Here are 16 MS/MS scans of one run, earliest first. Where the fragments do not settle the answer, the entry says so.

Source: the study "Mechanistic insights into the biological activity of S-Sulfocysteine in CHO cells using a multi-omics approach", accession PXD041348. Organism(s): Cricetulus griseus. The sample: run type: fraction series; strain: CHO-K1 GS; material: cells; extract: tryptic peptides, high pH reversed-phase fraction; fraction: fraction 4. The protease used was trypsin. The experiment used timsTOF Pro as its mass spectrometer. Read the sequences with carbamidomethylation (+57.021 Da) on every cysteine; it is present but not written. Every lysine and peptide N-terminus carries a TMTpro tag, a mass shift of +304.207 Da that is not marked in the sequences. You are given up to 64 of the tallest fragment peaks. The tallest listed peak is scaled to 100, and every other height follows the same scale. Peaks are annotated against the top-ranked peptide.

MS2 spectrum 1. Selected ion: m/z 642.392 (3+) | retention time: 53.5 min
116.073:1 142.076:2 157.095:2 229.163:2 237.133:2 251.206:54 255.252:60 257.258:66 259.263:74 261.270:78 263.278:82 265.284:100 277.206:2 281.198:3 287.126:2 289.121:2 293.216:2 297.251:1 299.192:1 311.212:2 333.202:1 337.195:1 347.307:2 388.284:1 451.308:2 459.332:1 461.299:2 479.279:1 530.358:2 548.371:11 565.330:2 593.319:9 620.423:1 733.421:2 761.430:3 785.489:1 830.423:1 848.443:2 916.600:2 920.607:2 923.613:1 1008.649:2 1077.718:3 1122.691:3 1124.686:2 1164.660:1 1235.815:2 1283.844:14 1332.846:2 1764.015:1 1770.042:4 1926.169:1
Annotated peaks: 548.37 (y(2)) | 593.32 (b(3)) | 1077.72 (y(4)) | 530.36 (y(2)-H2O) | 848.44 (b(6)) | 1332.85 (y(7)) | 565.33 (a(3)) | 479.28 (b(2)) | 830.42 (b(6)-H2O)
Sequence: SSNPASPKPK - medium
Observed mass: 1924.154 Da

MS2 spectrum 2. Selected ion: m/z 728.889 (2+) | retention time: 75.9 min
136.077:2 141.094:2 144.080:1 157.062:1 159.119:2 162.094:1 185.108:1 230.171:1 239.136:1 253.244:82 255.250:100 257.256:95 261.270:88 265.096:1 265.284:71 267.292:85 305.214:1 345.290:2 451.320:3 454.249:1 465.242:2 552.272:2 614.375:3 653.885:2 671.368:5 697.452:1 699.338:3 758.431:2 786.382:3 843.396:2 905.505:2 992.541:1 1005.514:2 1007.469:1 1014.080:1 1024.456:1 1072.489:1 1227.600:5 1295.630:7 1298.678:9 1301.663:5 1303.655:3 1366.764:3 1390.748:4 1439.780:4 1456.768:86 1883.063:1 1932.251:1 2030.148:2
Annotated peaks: 1456.77 (prec) | 451.32 (y(1)) | 786.38 (b(4)) | 699.34 (b(3)) | 614.38 (y(2)) | 465.24 (b(1)) | 843.40 (b(5)) | 905.51 (y(5)) | 758.43 (y(4)) | 552.27 (b(2)) | 136.08 (imm Y) | 992.54 (y(6)) | 305.21 (whole tag)
Sequence: CSFSGYK - fairly high
Elemental formula: C53[13C]14H103N11[15N]4O18S
Monoisotopic mass: 1455.7677 Da
Cleavages seen: 6 of 6
Observed mass: 1455.763 Da

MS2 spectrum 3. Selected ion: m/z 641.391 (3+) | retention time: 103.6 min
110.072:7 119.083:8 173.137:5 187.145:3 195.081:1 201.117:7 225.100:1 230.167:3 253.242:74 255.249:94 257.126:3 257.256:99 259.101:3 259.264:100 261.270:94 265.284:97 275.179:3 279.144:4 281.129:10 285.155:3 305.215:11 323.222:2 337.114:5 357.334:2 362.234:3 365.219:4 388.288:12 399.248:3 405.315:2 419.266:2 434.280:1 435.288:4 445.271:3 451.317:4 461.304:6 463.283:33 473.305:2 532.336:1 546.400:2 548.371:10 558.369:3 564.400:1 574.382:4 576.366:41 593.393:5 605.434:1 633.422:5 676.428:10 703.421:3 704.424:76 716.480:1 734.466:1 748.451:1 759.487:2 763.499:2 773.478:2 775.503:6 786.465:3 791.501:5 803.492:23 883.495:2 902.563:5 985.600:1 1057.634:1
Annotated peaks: 704.42 (b(4)) | 576.37 (b(3)) | 463.28 (b(2)) | 803.49 (b(5)) | 305.22 (whole tag) | 548.37 (a(3)) | 676.43 (a(4)) | 633.42 (y(3)) | 902.56 (b(6)) | 791.50 (y(5)) | 435.29 (a(2)) | 451.32 (y(1)) | 445.27 (b(2)-H2O) | 362.23 (b(1)) | 786.47 (b(5)-NH3) | 773.48 (y(5)-H2O) | 564.40 (y(2)) | 985.60 (b(7)-H2O) | 734.47 (y(4))
Sequence: GTIQVVTQGTS[Dehydrated]LK - medium or GTIQVVTQGT[Dehydrated]SLK - very low
The doubt is over which residue is modified.
Observed mass: 1921.151 Da

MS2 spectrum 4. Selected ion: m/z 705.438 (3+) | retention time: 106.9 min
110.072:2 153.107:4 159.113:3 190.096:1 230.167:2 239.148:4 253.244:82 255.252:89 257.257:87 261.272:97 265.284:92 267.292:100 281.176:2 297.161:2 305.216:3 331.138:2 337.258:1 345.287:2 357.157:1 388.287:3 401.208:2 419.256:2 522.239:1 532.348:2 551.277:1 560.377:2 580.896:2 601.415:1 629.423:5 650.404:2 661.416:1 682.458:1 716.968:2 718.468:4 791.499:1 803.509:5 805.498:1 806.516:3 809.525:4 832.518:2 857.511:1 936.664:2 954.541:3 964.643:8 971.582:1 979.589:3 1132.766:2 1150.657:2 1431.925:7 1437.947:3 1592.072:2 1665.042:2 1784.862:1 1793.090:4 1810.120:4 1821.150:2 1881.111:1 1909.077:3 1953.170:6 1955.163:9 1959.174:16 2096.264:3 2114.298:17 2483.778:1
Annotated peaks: 2114.30 (prec) | 964.64 (b(3)) | 954.54 (y(5)) | 305.22 (whole tag) | 532.35 (b(2)) | 1821.15 (b(8)) | 1150.66 (y(7)) | 419.26 (b(1)) | 580.90 (b(5)++) | 936.66 (a(3)) | 522.24 (y(4))
Sequence: NLKPVKPMQF - medium
Observed mass: 2113.292 Da

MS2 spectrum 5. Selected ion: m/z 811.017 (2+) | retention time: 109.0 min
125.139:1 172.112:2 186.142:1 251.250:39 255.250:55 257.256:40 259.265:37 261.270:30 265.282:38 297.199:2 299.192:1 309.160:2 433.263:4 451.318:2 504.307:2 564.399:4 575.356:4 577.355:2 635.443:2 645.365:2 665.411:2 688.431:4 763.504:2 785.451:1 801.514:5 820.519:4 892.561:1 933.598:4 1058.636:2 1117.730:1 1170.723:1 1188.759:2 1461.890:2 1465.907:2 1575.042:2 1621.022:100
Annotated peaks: 1621.02 (prec) | 801.51 (b(5)) | 564.40 (y(2)) | 688.43 (b(4)) | 575.36 (b(3)) | 933.60 (y(6)) | 820.52 (y(5)) | 451.32 (y(1)) | 504.31 (b(2)) | 763.50 (y(4)) | 1188.76 (y(9)) | 635.44 (y(3)) | 1170.72 (b(9)) | 1117.73 (y(8))
Sequence: QAALLGQALK - fairly high
Elemental formula: C61[13C]14H131N15[15N]4O19
Monoisotopic mass: 1620.0220 Da
Cleavages seen: 9 of 9
Observed mass: 1620.019 Da

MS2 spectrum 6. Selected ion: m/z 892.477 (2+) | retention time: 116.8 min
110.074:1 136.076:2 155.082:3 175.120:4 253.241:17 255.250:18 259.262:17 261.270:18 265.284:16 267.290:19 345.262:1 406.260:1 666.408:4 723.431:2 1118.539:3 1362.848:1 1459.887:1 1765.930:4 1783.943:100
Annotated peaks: 1783.94 (prec) | 175.12 (y(1)) | 666.41 (b(3)) | 1118.54 (y(11)) | 136.08 (imm Y) | 723.43 (b(4)) | 406.26 (b(1))
Sequence: TFIGPGGNMPGYLR - fairly high
Elemental formula: C75[13C]7H127N19[15N]2O21S
Monoisotopic mass: 1782.9412 Da
Cleavages seen: 4 of 13
Protein match: Glycine--tRNA ligase (Gars1, A0A9J7JZ26)
Observed mass: 1782.939 Da

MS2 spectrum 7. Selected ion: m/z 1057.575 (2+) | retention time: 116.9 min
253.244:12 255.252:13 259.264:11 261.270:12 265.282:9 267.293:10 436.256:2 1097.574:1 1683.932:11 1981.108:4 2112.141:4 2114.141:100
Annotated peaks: 2114.14 (prec) | 1683.93 (b(11)) | 1981.11 (b(14)) | 436.26 (b(1)) | 1097.57 (b(8))
Sequence: MPSFGVSSPGKPTVD - fairly high
Elemental formula: C82[13C]14H154N18[15N]4O28S
Monoisotopic mass: 2113.1375 Da
Cleavages seen: 4 of 14
Protein match: Protein AHNAK2 isoform X2 (Ahnak2, A0A9J7FZR3)
Observed mass: 2113.135 Da

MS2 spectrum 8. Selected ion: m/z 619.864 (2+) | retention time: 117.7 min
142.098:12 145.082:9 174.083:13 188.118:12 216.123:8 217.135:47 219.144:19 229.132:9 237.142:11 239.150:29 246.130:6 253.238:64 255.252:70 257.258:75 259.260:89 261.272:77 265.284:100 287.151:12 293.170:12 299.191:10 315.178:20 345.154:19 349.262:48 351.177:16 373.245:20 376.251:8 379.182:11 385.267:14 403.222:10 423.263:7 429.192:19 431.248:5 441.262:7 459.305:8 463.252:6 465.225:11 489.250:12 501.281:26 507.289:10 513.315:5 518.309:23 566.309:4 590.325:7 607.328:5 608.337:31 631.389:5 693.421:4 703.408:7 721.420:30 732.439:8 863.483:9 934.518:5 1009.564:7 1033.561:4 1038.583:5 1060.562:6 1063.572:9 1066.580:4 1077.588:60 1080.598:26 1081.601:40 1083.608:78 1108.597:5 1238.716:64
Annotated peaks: 1238.72 (prec) | 608.34 (b(3)) | 721.42 (b(4)) | 501.28 (y(4)-NH3) | 518.31 (y(4)) | 507.29 (b(2)) | 863.48 (y(7)) | 732.44 (y(6)) | 376.25 (b(1)) | 590.33 (b(3)-H2O) | 703.41 (b(4)-H2O) | 631.39 (y(5))
Sequence: AMTIPFVR - medium
Observed mass: 1237.713 Da

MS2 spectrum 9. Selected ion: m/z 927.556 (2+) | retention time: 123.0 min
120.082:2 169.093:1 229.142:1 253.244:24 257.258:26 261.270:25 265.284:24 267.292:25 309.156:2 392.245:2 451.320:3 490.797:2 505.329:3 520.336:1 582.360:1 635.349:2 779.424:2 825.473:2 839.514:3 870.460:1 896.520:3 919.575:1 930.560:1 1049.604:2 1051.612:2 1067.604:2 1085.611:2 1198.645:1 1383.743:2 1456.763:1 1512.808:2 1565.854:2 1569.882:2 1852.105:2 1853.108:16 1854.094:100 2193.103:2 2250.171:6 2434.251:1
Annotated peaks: 1854.09 (prec) | 451.32 (y(1)) | 505.33 (b(2)) | 392.25 (b(1)) | 825.47 (y(5)) | 930.56 (b(6)) | 582.36 (y(2))
Sequence: SLPLNTVGSVMK - fairly high
Elemental formula: C70[13C]14H146N16[15N]4O23S
Monoisotopic mass: 1853.0942 Da
Cleavages seen: 6 of 11
Observed mass: 1853.097 Da

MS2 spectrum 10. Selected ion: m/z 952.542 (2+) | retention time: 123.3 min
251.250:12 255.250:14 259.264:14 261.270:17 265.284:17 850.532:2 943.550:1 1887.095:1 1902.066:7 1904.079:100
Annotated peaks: 1904.08 (prec) | 850.53 (y(6)) | 943.55 (prec-H2O++)
Sequence: CIFTVEGAGLTK - low
Observed mass: 1903.069 Da

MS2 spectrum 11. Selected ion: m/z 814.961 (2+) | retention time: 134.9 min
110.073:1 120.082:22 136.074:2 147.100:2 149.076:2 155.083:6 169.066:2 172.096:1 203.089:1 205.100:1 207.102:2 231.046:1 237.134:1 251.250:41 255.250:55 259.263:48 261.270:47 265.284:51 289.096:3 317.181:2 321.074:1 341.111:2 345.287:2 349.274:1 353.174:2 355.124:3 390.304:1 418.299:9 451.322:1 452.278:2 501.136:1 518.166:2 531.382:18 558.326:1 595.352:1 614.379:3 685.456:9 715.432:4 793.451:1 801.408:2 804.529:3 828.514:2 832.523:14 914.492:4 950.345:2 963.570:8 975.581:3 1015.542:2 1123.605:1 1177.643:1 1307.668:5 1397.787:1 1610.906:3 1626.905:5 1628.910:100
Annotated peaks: 1628.91 (prec) | 120.08 (imm F) | 715.43 (y(3)) | 914.49 (b(5)) | 614.38 (y(2)) | 975.58 (y(5)) | 136.07 (imm Y) | 452.28 (b(1)) | 1015.54 (b(6)) | 801.41 (b(4)) | 828.51 (y(4)) | 451.32 (y(1)) | 1177.64 (y(7))
Sequence: FSDFLTYK - fairly high
Elemental formula: C66[13C]14H119N11[15N]4O20
Monoisotopic mass: 1627.9107 Da
Cleavages seen: 6 of 7
Protein match: Cathepsin B (Ctsb, G3H0L9)
Observed mass: 1627.907 Da

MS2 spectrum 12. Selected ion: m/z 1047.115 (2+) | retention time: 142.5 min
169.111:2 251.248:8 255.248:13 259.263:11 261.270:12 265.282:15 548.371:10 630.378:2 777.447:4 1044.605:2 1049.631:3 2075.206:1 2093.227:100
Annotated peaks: 2093.23 (prec) | 548.37 (y(2)) | 777.45 (b(4)) | 1049.63 (y(7)) | 630.38 (b(3)) | 1044.61 (b(7))
Sequence: PIDFPVAPAYAVPK - fairly high
Elemental formula: C89[13C]14H159N17[15N]4O24
Monoisotopic mass: 2092.2218 Da
Cleavages seen: 4 of 13
Observed mass: 2092.215 Da

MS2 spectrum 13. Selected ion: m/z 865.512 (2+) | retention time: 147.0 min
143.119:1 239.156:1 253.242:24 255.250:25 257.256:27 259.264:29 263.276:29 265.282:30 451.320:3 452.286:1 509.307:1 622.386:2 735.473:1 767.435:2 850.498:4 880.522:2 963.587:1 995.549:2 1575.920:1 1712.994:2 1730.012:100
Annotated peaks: 1730.01 (prec) | 850.50 (b(5)) | 451.32 (y(1)) | 880.52 (y(5)) | 622.39 (b(3)) | 995.55 (y(6)) | 767.44 (y(4)) | 963.59 (b(6)) | 509.31 (b(2)) | 735.47 (b(4)) | 452.29 (b(1))
Sequence: FGLLDICGVK - fairly high
Elemental formula: C67[13C]14H134N14[15N]4O20S
Monoisotopic mass: 1729.0094 Da
Cleavages seen: 7 of 9
Observed mass: 1729.009 Da

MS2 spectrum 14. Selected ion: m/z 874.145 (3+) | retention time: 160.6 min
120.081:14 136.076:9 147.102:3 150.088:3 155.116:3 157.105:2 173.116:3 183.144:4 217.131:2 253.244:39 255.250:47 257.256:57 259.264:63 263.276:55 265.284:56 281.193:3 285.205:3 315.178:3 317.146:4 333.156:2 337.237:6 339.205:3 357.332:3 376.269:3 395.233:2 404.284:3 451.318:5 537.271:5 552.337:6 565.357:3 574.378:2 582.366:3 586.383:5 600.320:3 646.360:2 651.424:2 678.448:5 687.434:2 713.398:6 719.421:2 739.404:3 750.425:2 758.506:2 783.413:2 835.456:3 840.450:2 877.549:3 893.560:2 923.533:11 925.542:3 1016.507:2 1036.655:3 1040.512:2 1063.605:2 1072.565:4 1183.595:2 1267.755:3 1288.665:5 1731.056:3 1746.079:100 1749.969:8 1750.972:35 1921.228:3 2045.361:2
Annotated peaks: 120.08 (imm F) | 136.08 (imm Y) | 552.34 (y(7)++) | 678.45 (y(3)) | 451.32 (y(1)) | 565.36 (y(2)) | 739.40 (b(4)) | 1016.51 (b(6))
Sequence: AFTDYNGLPFSPNTLLNK - low
Observed mass: 2619.413 Da

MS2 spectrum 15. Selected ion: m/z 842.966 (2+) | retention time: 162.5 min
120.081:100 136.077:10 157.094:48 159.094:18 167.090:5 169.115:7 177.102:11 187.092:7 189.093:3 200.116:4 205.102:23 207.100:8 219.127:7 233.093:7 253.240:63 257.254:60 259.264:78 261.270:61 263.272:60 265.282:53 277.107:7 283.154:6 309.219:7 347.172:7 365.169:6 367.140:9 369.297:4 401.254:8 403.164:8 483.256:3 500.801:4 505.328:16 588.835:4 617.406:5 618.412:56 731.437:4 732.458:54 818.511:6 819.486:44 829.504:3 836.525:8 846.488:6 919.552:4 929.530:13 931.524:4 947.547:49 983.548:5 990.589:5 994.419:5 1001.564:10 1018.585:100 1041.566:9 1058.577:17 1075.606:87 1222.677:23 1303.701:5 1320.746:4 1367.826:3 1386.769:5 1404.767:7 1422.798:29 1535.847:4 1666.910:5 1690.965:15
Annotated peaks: 120.08 (imm F) | 1018.59 (b(7)) | 1075.61 (b(8)) | 618.41 (b(3)) | 732.46 (b(4)) | 947.55 (b(6)) | 819.49 (b(5)) | 1422.80 (b(11)) | 1222.68 (b(9)) | 205.10 (internal-TM-CO) | 1058.58 (b(8)-NH3) | 505.33 (b(2)) | 929.53 (b(6)-H2O) | 1001.56 (b(7)-NH3) | 233.09 (internal-TM) | 1404.77 (b(11)-H2O) | 990.59 (a(7)) | 919.55 (a(6))
Sequence: SLINSQAGFVTMI - high
Elemental formula: C69[13C]7H126N16[15N]2O22S
Monoisotopic mass: 1683.9190 Da
Cleavages seen: 9 of 12
Observed mass: 1683.917 Da

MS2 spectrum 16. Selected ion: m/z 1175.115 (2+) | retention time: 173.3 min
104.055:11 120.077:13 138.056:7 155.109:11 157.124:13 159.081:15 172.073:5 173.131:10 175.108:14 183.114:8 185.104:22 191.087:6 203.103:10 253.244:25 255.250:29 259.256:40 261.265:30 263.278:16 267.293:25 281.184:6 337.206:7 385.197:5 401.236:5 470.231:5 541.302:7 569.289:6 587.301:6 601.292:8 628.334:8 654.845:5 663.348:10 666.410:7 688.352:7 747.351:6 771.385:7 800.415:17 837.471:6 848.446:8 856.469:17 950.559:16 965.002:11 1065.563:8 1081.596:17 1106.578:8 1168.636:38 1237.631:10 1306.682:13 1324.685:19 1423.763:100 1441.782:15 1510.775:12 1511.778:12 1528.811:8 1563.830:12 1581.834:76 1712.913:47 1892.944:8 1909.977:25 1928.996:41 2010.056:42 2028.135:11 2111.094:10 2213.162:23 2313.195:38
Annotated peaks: 1423.76 (b(11)-H2O) | 1581.83 (b(13)-H2O) | 1712.91 (b(14)) | 2010.06 (b(17)-H2O) | 1929.00 (b(16)) | 1168.64 (b(8)) | 2213.16 (b(19)-NH3) | 1324.69 (b(10)-H2O) | 1081.60 (b(7)) | 950.56 (b(6)) | 1441.78 (b(11)) | 1511.78 (b(12)-NH3) | 1510.78 (b(12)-H2O) | 104.06 (imm M) | 2111.09 (b(18)-H2O) | 203.10 (y(2)-H2O) | 1528.81 (b(12)) | 666.41 (b(3)) | 837.47 (b(5))
Sequence: TLFGNLMSSSVSALDTVTTT - fairly high
Elemental formula: C95[13C]7H170N22[15N]2O36S
Monoisotopic mass: 2348.2106 Da
Cleavages seen: 9 of 19
Protein match: Kinesin-like protein KIF11 (LOC113839111, A0A9J7HDL4)
Observed mass: 2348.215 Da